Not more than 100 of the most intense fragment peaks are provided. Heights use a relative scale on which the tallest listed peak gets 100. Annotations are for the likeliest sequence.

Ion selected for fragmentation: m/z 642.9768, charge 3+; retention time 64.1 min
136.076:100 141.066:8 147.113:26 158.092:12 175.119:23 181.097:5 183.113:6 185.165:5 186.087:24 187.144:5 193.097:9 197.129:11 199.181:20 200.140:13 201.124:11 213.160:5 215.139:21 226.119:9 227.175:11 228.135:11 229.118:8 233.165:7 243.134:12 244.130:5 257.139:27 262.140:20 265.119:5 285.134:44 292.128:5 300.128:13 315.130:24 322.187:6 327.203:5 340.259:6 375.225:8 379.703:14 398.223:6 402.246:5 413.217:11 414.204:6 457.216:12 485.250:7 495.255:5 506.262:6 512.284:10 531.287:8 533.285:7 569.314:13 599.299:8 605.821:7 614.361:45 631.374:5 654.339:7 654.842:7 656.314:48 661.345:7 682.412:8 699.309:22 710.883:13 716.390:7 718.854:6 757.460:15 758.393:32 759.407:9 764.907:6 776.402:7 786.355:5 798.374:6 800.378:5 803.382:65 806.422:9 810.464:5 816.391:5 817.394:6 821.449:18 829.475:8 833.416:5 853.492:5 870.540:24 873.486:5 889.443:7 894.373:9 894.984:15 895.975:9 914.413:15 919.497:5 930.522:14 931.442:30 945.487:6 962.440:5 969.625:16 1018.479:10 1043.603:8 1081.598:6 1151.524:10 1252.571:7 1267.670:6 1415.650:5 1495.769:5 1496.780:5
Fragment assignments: 175.119 -> y1; 322.187 -> y2; 485.250 -> y3; 599.299 -> y4; 656.314 -> y5; 803.382 -> y6; 931.442 -> y7; 1151.524 -> y9; 1252.571 -> y10; 1415.650 -> y11; 186.087 -> b2; 300.128 -> b3; 413.217 -> b4; 512.284 -> b5; 776.402 -> b7; 833.416 -> b8; 786.355 -> y6-NH3; 914.413 -> y7-NH3; 699.309 -> y11-H2O++; 495.255 -> b5-NH3; 816.391 -> b8-NH3; 158.092 -> a2; 327.203 -> int. NIV; 136.076 -> Imm-Y
Leading candidate: NANIVYTGYQFGNYFR
Estimated confidence: very strong
Modifications: none; Molecular formula: C90H123N23O25; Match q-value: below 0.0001; Observed mass: 1925.909 Da
Likely co-fragmented peptide: IILIQNDVEMPQMQVR, 3+, precursor 643.01. Ions: 227.175 -> b2; 340.259 -> b3; 402.246 -> y3; 533.285 -> y4; 661.345 -> y5; 758.393 -> y6; 889.443 -> y7; 1018.479 -> y8

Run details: The sample was prepared from Maribacter sp. MAR_2009_72. The sample: strain: MAR_2009_72 (DSM 29384); material: cells; medium: HaHa_100V with 0.3 g/L casamino acids; treatment: galactose; dose: 2 g/L; time: harvest at OD600 0.25. Proteolysis: trypsin. Acquisition: HCD on Q Exactive HF.